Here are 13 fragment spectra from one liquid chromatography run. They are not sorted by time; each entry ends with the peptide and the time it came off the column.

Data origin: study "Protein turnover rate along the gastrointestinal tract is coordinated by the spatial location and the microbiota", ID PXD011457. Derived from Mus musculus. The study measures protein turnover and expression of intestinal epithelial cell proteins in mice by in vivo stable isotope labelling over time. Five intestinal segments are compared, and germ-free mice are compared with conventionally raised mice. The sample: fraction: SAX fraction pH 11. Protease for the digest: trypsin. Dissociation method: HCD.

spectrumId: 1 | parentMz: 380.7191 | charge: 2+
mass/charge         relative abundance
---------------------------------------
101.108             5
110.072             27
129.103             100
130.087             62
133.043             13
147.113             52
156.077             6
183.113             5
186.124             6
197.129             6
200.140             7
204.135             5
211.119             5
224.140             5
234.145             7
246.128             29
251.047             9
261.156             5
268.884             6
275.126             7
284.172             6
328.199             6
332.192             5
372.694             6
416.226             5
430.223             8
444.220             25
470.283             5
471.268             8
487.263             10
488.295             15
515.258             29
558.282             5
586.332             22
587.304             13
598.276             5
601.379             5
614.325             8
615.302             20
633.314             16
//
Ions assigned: 147.113 y1 | 444.220 b4 | 515.258 b5 | 614.325 b6 | 129.103 y1-H2O | 130.087 y1-NH3 | 587.304 y6-NH3 | 211.119 b2-NH3 | 416.226 a4 | 487.263 a5 | 586.332 a6 | 101.108 immonium K
Likeliest peptide: RASEAVK, high, 90%
Looks chimeric with: C(cam)IRAGGK (2+), giving 204.135 y2 | 261.156 y3 | 332.192 y4 | 430.223 b3 | 488.295 y5 | 558.282 b5 | 601.379 y6 | 615.302 b6
tR = 1.7 min

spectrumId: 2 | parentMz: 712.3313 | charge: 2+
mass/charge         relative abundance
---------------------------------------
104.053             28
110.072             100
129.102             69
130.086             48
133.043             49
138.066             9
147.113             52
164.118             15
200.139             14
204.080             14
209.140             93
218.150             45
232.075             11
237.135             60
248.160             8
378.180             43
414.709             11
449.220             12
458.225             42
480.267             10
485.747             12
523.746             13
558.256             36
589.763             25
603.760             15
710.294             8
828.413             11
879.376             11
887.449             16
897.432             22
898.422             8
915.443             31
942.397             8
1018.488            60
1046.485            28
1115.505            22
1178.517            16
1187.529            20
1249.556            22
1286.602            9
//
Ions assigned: 147.113 y1 | 218.150 y2 | 378.180 y3 | 710.294 y7 | 1187.529 y11 | 1286.602 y12 | 237.135 b2 | 480.267 b4 | 828.413 b8 | 414.709 b8++ | 915.443 b9 | 458.225 b9++ | 1046.485 b10 | 523.746 b10++ | 603.760 b11++ | 129.102 y1-H2O | 130.086 y1-NH3 | 200.139 y2-H2O | 897.432 b9-H2O | 898.422 b9-NH3 | 449.220 b9-H2O++ | 209.140 a2 | 887.449 a9 | 1018.488 a10 | 204.080 int C(cam)A-CO | 232.075 int C(cam)A | 104.053 immonium M | 110.072 immonium H | 133.043 immonium C(cam)
Likeliest peptide: HVSRAYGGSMC(cam)AK, very high, 99%
tR = 11.9 min

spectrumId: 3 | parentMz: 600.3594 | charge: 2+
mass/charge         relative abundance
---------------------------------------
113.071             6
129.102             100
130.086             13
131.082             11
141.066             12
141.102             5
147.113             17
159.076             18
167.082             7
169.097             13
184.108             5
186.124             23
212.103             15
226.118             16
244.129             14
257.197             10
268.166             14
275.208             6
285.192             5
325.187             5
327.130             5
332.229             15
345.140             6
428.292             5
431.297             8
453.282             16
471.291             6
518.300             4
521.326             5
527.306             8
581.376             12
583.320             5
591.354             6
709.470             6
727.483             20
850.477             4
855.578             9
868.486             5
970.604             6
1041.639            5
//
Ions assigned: 147.113 y1 | 275.208 y2 | 332.229 y3 | 431.297 y4 | 727.483 y7 | 855.578 y8 | 428.292 y8++ | 970.604 y9 | 1041.639 y10 | 521.326 y10++ | 159.076 b2 | 345.140 b4 | 868.486 b9 | 527.306 b11++ | 129.102 y1-H2O | 130.086 y1-NH3 | 257.197 y2-H2O | 141.066 b2-H2O | 212.103 b3-H2O | 327.130 b4-H2O | 583.320 b6-H2O | 850.477 b9-H2O | 518.300 b11-H2O++ | 131.082 a2 | 591.354 prec-H2O++ | 141.102 int PA-CO | 169.097 int PA | 186.124 int GK | 244.129 int DK | 268.166 int PAV | 285.192 int VGK | 325.187 int PAVG | 453.282 int PAVGK
Likeliest peptide: GTADKKPAVGKK, very high, 99%
tR = 4.6 min

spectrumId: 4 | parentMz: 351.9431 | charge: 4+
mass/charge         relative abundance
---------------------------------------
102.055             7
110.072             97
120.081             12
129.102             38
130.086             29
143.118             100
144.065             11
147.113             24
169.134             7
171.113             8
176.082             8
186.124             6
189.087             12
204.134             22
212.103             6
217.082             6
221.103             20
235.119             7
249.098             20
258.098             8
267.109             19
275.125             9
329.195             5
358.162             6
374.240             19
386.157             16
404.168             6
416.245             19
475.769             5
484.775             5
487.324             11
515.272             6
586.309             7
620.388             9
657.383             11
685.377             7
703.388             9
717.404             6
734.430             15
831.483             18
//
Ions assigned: 147.113 y1 | 620.388 y5 | 734.430 y6 | 831.483 y7 | 416.245 y7++ | 484.775 y8++ | 171.113 b2 | 129.102 y1-H2O | 130.086 y1-NH3 | 717.404 y6-NH3 | 143.118 a2 | 212.103 int PN | 235.119 int HP | 249.098 int EH-H2O | 267.109 int EH | 275.125 int HH | 386.157 int EHH-H2O | 404.168 int EHH | 515.272 int PNFR | 586.309 int PNFRA | 685.377 int PNFRAV | 102.055 immonium E | 110.072 immonium H | 120.081 immonium F
Likeliest peptide: GIEHHPNFRAVK, very high, 99%
tR = 26.6 min

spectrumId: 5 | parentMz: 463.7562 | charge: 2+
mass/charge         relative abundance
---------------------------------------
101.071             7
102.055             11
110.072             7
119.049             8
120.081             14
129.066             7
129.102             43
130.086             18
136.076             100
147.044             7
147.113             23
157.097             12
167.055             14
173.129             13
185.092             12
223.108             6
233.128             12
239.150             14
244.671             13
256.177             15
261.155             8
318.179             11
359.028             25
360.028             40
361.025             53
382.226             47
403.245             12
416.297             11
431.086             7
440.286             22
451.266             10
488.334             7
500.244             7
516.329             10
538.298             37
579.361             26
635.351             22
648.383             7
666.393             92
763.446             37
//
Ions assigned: 147.113 y1 | 416.297 y3 | 579.361 y4 | 666.393 y5 | 763.446 y6 | 382.226 y6++ | 129.102 y1-H2O | 130.086 y1-NH3 | 648.383 y5-H2O | 233.128 a2 | 157.097 int PS-CO | 185.092 int PS | 136.076 immonium Y
Likeliest peptide: YPSYIRK, high, 90%
tR = 25.6 min

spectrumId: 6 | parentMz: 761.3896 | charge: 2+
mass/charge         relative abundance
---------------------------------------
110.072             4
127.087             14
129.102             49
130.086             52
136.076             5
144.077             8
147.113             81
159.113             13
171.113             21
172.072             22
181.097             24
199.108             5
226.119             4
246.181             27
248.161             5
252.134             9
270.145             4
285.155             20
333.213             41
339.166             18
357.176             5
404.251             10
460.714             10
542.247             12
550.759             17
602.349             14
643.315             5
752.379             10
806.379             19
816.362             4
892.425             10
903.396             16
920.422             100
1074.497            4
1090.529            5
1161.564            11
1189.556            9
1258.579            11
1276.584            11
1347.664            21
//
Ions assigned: 147.113 y1 | 246.181 y2 | 333.213 y3 | 404.251 y4 | 602.349 y6 | 172.072 b2 | 285.155 b3 | 643.315 b6 | 806.379 b7 | 920.422 b8 | 460.714 b8++ | 1189.556 b11 | 1276.584 b12 | 129.102 y1-H2O | 130.086 y1-NH3 | 903.396 b8-NH3 | 550.759 b10-H2O++ | 1258.579 b12-H2O | 144.077 a2 | 892.425 a8 | 1161.564 a11 | 752.379 prec-H2O++ | 171.113 int GL | 181.097 int PT-H2O | 199.108 int PT | 252.134 int PTA-H2O | 270.145 int PTA | 357.176 int PTAS | 136.076 immonium Y
Likeliest peptide: NGLSRDYNPTASVK, very high, 99%
tR = 41.3 min

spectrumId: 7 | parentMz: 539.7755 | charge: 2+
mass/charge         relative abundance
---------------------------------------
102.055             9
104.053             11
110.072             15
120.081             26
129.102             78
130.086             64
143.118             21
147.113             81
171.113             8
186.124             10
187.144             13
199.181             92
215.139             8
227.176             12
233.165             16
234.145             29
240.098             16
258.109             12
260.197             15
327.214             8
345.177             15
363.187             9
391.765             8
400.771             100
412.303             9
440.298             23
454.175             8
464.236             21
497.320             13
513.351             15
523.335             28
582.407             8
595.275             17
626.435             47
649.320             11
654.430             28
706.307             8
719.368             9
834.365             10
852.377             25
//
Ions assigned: 147.113 y1 | 234.145 y2 | 363.187 y3 | 464.236 y4 | 595.275 y5 | 852.377 y7 | 227.176 b2 | 129.102 y1-H2O | 130.086 y1-NH3 | 345.177 y3-H2O | 706.307 y6-NH3 | 834.365 y7-H2O | 199.181 a2 | 240.098 int EQ-H2O | 258.109 int EQ | 102.055 immonium E | 104.053 immonium M
Likeliest peptide: LIEQMTESK, very high, 99%
tR = 34.4 min

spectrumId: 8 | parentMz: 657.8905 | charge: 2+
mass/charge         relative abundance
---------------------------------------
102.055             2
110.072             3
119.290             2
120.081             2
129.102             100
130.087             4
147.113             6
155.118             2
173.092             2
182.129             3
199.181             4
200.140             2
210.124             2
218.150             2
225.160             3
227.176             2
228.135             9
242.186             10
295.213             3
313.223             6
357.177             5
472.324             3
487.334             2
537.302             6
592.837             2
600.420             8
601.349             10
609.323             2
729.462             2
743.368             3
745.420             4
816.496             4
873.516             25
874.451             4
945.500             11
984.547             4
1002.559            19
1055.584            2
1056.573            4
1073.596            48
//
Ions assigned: 147.113 y1 | 218.150 y2 | 487.334 y4 | 600.420 y5 | 729.462 y6 | 816.496 y7 | 873.516 y8 | 1002.559 y9 | 1073.596 y10 | 537.302 y10++ | 601.349 y11++ | 242.186 b2 | 313.223 b3 | 984.547 b9 | 129.102 y1-H2O | 130.087 y1-NH3 | 200.140 y2-H2O | 1055.584 y10-H2O | 1056.573 y10-NH3 | 592.837 y11-NH3++ | 225.160 b2-NH3 | 295.213 b3-H2O | 102.055 immonium E
Likeliest peptide: LKAEGSEIRLAK, very high, 99%
tR = 31.1 min

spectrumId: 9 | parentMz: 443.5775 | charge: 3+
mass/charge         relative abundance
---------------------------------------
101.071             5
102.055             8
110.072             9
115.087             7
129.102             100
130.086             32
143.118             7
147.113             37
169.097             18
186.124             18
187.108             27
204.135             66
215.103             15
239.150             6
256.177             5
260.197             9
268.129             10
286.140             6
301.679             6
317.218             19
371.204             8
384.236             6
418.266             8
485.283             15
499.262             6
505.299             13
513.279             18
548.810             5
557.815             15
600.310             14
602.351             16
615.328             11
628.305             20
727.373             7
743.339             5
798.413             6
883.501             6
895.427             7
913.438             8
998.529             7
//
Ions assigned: 147.113 y1 | 204.135 y2 | 317.218 y3 | 418.266 y4 | 505.299 y5 | 602.351 y6 | 301.679 y6++ | 557.815 y10++ | 615.328 y11++ | 215.103 b2 | 727.373 b6 | 129.102 y1-H2O | 130.086 y1-NH3 | 186.124 y2-H2O | 998.529 y9-NH3 | 548.810 y10-H2O++ | 187.108 a2 | 256.177 int VR | 268.129 int PST-H2O | 286.140 int PST | 371.204 int DVR | 384.236 int VRQ | 499.262 int DVRQ | 513.279 int VRQE | 101.071 immonium Q | 102.055 immonium E
Likeliest peptide: VDVRQEPSTLGK, very high, 99%
tR = 31.9 min

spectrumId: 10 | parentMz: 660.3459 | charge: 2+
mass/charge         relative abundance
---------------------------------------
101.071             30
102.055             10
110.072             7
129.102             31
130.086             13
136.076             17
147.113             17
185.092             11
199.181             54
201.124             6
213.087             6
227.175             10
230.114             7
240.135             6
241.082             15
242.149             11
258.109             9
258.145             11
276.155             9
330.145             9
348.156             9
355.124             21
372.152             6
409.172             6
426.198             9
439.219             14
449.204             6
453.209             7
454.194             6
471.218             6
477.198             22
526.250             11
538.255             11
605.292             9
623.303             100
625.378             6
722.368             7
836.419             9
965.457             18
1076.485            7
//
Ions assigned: 147.113 y1 | 276.155 y2 | 439.219 y3 | 526.250 y4 | 623.303 y5 | 722.368 y6 | 836.419 y7 | 965.457 y8 | 227.175 b2 | 129.102 y1-H2O | 130.086 y1-NH3 | 258.145 y2-H2O | 605.292 y5-H2O | 1076.485 y9-NH3 | 538.255 y9-H2O++ | 199.181 a2 | 185.092 int PS | 230.114 int QE-CO | 242.149 int LQ | 258.109 int QE | 330.145 int PSY-H2O | 348.156 int PSY | 372.152 int QEN | 471.218 int QENV | 477.198 int PSYE | 101.071 immonium Q | 102.055 immonium E | 136.076 immonium Y
Likeliest peptide: LLQENVPSYEK, very high, 99%
tR = 58.0 min

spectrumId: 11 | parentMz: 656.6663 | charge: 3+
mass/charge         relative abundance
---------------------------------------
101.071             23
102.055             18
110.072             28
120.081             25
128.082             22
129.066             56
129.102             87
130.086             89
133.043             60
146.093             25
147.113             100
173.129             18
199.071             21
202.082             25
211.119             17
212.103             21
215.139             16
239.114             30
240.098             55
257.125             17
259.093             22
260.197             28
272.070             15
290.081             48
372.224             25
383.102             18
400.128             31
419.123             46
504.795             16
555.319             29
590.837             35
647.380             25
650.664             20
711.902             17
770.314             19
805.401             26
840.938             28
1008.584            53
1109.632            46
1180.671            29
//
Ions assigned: 147.113 y1 | 260.197 y2 | 1008.584 y9 | 504.795 y9++ | 1109.632 y10 | 555.319 y10++ | 1180.671 y11 | 590.837 y11++ | 647.380 y12++ | 711.902 y13++ | 257.125 b2 | 129.102 y1-H2O | 130.086 y1-NH3 | 239.114 b2-H2O | 240.098 b2-NH3 | 400.128 b3-NH3 | 770.314 b6-H2O | 101.071 a1 | 650.664 prec-H2O+++ | 259.093 int EE | 272.070 int C(cam)E-H2O | 290.081 int C(cam)E | 419.123 int C(cam)EE | 102.055 immonium E | 120.081 immonium F | 133.043 immonium C(cam)
Likeliest peptide: QQC(cam)EELATGTVRTFSLK, very high, 99%
tR = 86.1 min

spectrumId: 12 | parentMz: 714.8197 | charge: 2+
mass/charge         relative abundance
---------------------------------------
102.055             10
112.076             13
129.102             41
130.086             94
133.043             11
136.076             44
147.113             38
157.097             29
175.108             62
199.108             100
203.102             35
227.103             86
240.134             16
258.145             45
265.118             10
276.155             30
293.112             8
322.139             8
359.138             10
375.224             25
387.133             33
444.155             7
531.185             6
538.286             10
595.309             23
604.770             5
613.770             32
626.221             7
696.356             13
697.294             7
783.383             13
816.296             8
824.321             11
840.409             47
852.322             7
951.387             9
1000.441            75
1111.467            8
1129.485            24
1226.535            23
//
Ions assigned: 147.113 y1 | 276.155 y2 | 375.224 y3 | 538.286 y4 | 595.309 y5 | 696.356 y6 | 783.383 y7 | 840.409 y8 | 1000.441 y9 | 1129.485 y10 | 1226.535 y11 | 613.770 y11++ | 203.102 b2 | 129.102 y1-H2O | 130.086 y1-NH3 | 258.145 y2-H2O | 1111.467 y10-H2O | 604.770 y11-H2O++ | 175.108 a2 | 199.108 int TP | 227.103 int PE | 322.139 int TGY | 387.133 int PEC(cam) | 444.155 int PEC(cam)G | 531.185 int PEC(cam)GS | 102.055 immonium E | 133.043 immonium C(cam) | 136.076 immonium Y
Likeliest peptide: TTPEC(cam)GSTGYVEK, very high, 99%
tR = 27.0 min

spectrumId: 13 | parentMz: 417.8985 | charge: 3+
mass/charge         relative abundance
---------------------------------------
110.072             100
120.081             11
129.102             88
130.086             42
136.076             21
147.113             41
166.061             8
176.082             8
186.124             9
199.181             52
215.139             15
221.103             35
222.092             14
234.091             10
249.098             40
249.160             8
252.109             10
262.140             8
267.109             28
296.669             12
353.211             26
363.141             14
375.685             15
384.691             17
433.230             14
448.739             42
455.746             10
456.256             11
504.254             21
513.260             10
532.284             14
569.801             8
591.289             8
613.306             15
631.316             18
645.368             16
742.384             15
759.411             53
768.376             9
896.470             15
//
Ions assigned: 147.113 y1 | 262.140 y2 | 532.284 y4 | 645.368 y5 | 759.411 y6 | 896.470 y7 | 448.739 y7++ | 513.260 y8++ | 569.801 y9++ | 129.102 y1-H2O | 130.086 y1-NH3 | 742.384 y6-NH3 | 504.254 y8-H2O++ | 199.181 a2 | 249.098 int EH-H2O | 252.109 int HN | 267.109 int EH | 110.072 immonium H
Likeliest peptide: IIEHNIRNDK, very high, 99%
tR = 10.1 min